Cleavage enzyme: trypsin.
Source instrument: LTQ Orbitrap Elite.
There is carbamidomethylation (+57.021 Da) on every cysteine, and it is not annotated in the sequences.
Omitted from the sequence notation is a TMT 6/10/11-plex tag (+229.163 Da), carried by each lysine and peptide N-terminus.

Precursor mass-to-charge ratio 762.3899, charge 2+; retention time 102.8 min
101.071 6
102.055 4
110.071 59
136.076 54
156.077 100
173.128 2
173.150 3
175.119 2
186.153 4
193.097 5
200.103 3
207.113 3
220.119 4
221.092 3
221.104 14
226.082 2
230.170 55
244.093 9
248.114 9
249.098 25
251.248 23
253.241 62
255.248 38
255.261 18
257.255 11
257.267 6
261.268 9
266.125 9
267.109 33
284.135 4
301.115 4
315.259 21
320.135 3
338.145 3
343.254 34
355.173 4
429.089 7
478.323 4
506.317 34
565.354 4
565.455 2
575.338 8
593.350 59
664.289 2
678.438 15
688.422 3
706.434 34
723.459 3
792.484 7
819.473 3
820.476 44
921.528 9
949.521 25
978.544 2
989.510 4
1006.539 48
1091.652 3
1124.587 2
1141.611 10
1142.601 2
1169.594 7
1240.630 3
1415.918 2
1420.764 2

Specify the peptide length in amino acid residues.
11 amino acid residues.

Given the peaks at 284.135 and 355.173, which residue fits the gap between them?
The interval measures 71.038 and matches alanine (A), residue mass 71.037.

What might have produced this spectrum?
- IYSLNEGYAQH (prob. 0.99)

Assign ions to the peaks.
{"y1": 156.077, "imm H": 110.071, "b3": 593.350, "cleaved tag": 230.170, "imm Y": 136.076, "b7": 1006.539, "b5": 820.476, "b1": 343.254, "b2": 506.317, "b4": 706.434, "y2-NH3": 267.109, "b6": 949.521, "a1": 315.259, "a4": 678.438, "a8": 1141.611, "y2-H2O": 266.125, "int NE": 244.093, "a6": 921.528, "b3-H2O": 575.338, "a5": 792.484, "b8": 1169.594, "imm Q": 101.071, "int GY-CO": 193.097, "a2": 478.323, "imm E": 102.055, "a3": 565.354, "b7-NH3": 989.510, "y3": 355.173, "int NEG": 301.115, "y2": 284.135, "int GY": 221.092, "b4-H2O": 688.422, "int AQ": 200.103, "y3-NH3": 338.145, "a7": 978.544, "int NE-H2O": 226.082}